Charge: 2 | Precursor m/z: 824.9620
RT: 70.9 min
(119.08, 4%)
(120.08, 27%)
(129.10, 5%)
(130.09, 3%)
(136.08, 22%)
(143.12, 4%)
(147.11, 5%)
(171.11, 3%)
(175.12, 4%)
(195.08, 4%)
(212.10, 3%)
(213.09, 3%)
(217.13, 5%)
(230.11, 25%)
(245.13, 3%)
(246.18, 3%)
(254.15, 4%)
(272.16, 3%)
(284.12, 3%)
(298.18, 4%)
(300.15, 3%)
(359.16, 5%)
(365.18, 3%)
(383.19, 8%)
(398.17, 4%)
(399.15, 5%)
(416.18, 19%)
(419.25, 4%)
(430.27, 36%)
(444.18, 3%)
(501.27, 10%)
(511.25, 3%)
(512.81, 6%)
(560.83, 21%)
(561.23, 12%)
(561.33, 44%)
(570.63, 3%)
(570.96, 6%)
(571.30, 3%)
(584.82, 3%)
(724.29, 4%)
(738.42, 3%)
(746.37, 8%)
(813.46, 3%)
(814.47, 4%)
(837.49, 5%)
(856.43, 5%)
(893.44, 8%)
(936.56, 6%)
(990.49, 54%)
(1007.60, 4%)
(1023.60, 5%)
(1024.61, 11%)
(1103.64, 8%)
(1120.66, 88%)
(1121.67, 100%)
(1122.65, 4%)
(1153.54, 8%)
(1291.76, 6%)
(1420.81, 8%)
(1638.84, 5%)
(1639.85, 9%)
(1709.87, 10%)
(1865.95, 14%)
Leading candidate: TQEGIPPLGFLHALR (99%)
Calculated mass: 1647.9097 Da
Error: -0.1 ppm
Explained intensity: 44%
Bonds covered: 5 of 14
Assigned peaks:
(119.08, 4%) n/a
(120.08, 27%) imm F
(129.10, 5%) n/a
(130.09, 3%) n/a
(136.08, 22%) n/a
(143.12, 4%) n/a
(147.11, 5%) n/a
(171.11, 3%) n/a
(175.12, 4%) y1
(195.08, 4%) n/a
(212.10, 3%) b2-H2O
(213.09, 3%) b2-NH3
(217.13, 5%) n/a
(230.11, 25%) b2
(245.13, 3%) n/a
(246.18, 3%) n/a
(254.15, 4%) n/a
(272.16, 3%) n/a
(284.12, 3%) n/a
(298.18, 4%) n/a
(300.15, 3%) EGI internal
(359.16, 5%) b3
(365.18, 3%) n/a
(383.19, 8%) n/a
(398.17, 4%) b4-H2O
(399.15, 5%) b4-NH3
(416.18, 19%) b4
(419.25, 4%) n/a
(430.27, 36%) n/a
(444.18, 3%) n/a
(501.27, 10%) n/a
(511.25, 3%) b5-H2O
(512.81, 6%) n/a
(560.83, 21%) y10++
(561.23, 12%) n/a
(561.33, 44%) n/a
(570.63, 3%) n/a
(570.96, 6%) n/a
(571.30, 3%) n/a
(584.82, 3%) n/a
(724.29, 4%) n/a
(738.42, 3%) n/a
(746.37, 8%) n/a
(813.46, 3%) n/a
(814.47, 4%) n/a
(837.49, 5%) n/a
(856.43, 5%) n/a
(893.44, 8%) n/a
(936.56, 6%) n/a
(990.49, 54%) n/a
(1007.60, 4%) n/a
(1023.60, 5%) n/a
(1024.61, 11%) n/a
(1103.64, 8%) y10-NH3
(1120.66, 88%) y10
(1121.67, 100%) y10 13C
(1122.65, 4%) n/a
(1153.54, 8%) n/a
(1291.76, 6%) n/a
(1420.81, 8%) n/a
(1638.84, 5%) n/a
(1639.85, 9%) n/a
(1709.87, 10%) n/a
(1865.95, 14%) n/a

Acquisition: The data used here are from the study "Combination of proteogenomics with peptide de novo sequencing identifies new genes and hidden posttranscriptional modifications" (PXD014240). The sample comes from Sordaria macrospora. Sample conditions: strain: R19027 (wild type); genotype: wild type; genome: PRJNA391581; material: mycelium; time: 7 days; medium: BMM liquid medium; method: trypsin digestion, pH 8. Protein cleavage by trypsin.